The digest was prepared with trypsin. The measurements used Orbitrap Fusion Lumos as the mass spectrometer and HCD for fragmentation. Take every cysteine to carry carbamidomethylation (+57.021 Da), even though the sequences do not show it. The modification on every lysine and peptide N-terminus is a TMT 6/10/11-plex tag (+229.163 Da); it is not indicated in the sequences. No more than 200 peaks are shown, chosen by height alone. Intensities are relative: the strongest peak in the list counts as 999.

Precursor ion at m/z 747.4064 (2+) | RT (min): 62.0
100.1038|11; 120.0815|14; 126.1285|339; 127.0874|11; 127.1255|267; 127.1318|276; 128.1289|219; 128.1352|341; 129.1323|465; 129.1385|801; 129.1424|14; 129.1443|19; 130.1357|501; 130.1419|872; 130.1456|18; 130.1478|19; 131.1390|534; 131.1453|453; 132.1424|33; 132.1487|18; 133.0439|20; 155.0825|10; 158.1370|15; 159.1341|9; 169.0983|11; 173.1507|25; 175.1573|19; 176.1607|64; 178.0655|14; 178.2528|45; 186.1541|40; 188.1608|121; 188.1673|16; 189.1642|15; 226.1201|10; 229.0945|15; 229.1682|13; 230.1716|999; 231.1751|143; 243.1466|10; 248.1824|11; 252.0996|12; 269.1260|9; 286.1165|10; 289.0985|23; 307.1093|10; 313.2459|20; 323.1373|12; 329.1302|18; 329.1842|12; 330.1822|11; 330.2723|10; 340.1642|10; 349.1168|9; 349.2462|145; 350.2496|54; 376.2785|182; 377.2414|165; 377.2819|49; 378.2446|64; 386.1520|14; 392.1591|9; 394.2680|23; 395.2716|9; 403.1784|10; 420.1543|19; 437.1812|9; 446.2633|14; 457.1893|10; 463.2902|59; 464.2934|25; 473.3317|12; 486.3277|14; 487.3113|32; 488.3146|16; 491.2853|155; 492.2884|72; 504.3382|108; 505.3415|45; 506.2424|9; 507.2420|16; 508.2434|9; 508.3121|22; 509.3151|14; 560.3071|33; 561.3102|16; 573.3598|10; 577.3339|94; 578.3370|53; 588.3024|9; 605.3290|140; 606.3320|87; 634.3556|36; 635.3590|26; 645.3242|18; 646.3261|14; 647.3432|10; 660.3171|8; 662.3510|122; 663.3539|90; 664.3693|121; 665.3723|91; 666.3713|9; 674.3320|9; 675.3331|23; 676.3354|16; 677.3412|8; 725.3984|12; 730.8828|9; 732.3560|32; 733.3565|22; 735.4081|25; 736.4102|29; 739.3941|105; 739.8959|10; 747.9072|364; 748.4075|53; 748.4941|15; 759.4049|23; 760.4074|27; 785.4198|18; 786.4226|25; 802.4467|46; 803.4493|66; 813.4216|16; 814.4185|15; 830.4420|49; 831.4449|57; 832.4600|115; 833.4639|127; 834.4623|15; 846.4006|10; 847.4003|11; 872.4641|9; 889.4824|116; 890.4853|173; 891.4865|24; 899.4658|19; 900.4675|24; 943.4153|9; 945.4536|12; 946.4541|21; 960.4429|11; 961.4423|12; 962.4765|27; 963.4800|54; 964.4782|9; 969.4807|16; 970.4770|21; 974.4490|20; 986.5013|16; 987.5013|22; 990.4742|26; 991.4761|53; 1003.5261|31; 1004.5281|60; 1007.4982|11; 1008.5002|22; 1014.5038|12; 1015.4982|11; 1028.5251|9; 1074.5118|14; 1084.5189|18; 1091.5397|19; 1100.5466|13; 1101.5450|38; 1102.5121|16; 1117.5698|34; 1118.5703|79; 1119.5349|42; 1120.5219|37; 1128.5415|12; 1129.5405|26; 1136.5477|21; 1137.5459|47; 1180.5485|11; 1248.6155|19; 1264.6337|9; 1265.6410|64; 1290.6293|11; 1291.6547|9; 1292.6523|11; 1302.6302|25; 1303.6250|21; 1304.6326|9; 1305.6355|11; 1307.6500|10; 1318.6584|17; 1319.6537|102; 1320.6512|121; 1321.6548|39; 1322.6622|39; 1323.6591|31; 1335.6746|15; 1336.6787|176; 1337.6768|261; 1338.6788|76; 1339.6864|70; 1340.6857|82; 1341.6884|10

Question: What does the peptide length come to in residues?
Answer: The peptide has 9 residues.

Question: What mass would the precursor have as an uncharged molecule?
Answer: 1492.798 Da, found by subtracting 1.00728 from the m/z and multiplying the difference by 2.

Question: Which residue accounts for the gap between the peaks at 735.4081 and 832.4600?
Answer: The separation is 97.0519, consistent with proline (P) at residue mass 97.0528.

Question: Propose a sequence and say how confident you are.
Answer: FNNGPACQK [99%]

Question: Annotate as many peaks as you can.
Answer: y1 = 376.28, y2 = 504.34, y3 = 664.37, y4 = 735.41, y5 = 832.46, y6 = 889.48, y7 = 1003.53, y8 = 1117.57, b1 = 377.24, b2 = 491.29, b3 = 605.33, b4 = 662.35, b5 = 759.40, b6 = 830.44, b7 = 990.47, y2-H2O = 486.33, y2-NH3 = 487.31, y3-NH3 = 647.34, y6-NH3 = 872.46, y7-NH3 = 986.50, y8-NH3 = 1100.55, b3-NH3 = 588.30, b4-NH3 = 645.32, b6-NH3 = 813.42, a1 = 349.25, a2 = 463.29, a3 = 577.33, a4 = 634.36, a6 = 802.45, a7 = 962.48, GPA internal = 226.12, NGP internal = 269.13, NNG internal = 286.12, PAC internal = 329.13, NGPA internal = 340.16, GPAC internal = 386.15, PACQ internal = 457.19, Imm-F = 120.08, Imm-C(cam) = 133.04, whole tag = 230.17, reporter = 126.13, reporter = 127.13, reporter = 127.13, reporter = 128.13, reporter = 128.14, reporter = 129.13, reporter = 129.14, reporter = 129.14, reporter = 129.14, reporter = 130.14, reporter = 130.14, reporter = 130.15, reporter = 130.15, reporter = 131.14, reporter = 131.15, reporter iso1 = 132.14, reporter iso1 = 132.15, whole tag iso1 = 231.18, a1 iso1 = 350.25, y1 iso1 = 377.28, b1 iso1 = 378.24, a2 iso1 = 464.29, y2-NH3 iso1 = 488.31, b2 iso1 = 492.29, y2 iso1 = 505.34, a3 iso1 = 578.34, b3 iso1 = 606.33, a4 iso1 = 635.36, b4-NH3 iso1 = 646.33, b4 iso1 = 663.35, y3 iso1 = 665.37, y3 iso2 = 666.37, b6-NH3 iso1 = 814.42

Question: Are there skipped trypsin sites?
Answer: No missed sites.

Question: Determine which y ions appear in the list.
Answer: y1, y2, y3, y4, y5, y6, y7 and y8.

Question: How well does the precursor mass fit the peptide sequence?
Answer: The deviation from the calculated m/z of 747.4004 is +8.0 ppm.